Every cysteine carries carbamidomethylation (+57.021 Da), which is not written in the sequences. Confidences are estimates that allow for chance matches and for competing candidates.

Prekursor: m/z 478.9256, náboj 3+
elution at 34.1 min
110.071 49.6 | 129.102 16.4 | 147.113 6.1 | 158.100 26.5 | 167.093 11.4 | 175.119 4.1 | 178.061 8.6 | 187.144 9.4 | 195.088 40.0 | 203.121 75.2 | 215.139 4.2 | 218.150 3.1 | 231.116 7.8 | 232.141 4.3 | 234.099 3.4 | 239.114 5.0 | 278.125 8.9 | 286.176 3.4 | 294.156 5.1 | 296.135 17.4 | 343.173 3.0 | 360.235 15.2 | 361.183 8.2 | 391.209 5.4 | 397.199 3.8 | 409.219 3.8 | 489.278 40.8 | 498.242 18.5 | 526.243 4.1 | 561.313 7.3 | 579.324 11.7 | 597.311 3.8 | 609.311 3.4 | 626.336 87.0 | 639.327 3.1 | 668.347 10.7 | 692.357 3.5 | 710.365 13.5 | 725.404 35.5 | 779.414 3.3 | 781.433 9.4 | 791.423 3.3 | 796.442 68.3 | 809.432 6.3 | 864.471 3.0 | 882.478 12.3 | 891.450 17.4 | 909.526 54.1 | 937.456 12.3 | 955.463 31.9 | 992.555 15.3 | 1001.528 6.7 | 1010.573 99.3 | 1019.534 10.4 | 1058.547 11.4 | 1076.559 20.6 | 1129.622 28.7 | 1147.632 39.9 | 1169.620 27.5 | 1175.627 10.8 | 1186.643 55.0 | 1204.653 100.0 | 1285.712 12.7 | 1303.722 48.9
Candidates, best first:
1) MVGHTIAVHEGRK | firm, 99%
Calculated monoisotopic mass: 1433.7562 Da
Precursor mass error: -0.8 ppm
Matched intensity: 78%
Measured neutral mass: 1433.755 Da
Peptide ends: one end was not made by the enzyme
Interpreted peaks: 110.071 -> imm H, 129.102 -> y(1)-H2O, 147.113 -> y(1), 167.093 -> internal-GH-CO, 187.144 -> internal-TI-CO, 195.088 -> internal-GH, 203.121 -> a(2), 215.139 -> internal-TI, 231.116 -> b(2), 239.114 -> internal-HT, 278.125 -> internal-GHT-H2O, 286.176 -> internal-TIA, 294.156 -> internal-VGH, 296.135 -> internal-GHT, 343.173 -> internal-EGR, 360.235 -> y(3), 409.219 -> internal-GHTI, 489.278 -> y(4), 526.243 -> b(5), 609.311 -> y(5)-NH3, 626.336 -> y(5), 639.327 -> b(6), 692.357 -> b(7)-H2O, 710.365 -> b(7), 725.404 -> y(6), 779.414 -> y(7)-NH3, 781.433 -> a(8), 791.423 -> b(8)-H2O, 796.442 -> y(7), 809.432 -> b(8), 909.526 -> y(8), 992.555 -> y(9)-H2O, 1010.573 -> y(9), 1129.622 -> y(10)-H2O, 1147.632 -> y(10), 1186.643 -> y(11)-H2O, 1204.653 -> y(11), 1285.712 -> y(12)-H2O, 1303.722 -> y(12)

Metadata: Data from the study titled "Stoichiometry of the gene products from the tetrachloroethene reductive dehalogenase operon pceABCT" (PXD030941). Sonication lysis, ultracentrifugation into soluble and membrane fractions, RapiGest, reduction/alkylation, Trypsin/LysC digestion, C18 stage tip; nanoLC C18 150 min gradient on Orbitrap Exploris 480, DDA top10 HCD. Proteolysis: trypsin. The data come from Orbitrap Exploris 480.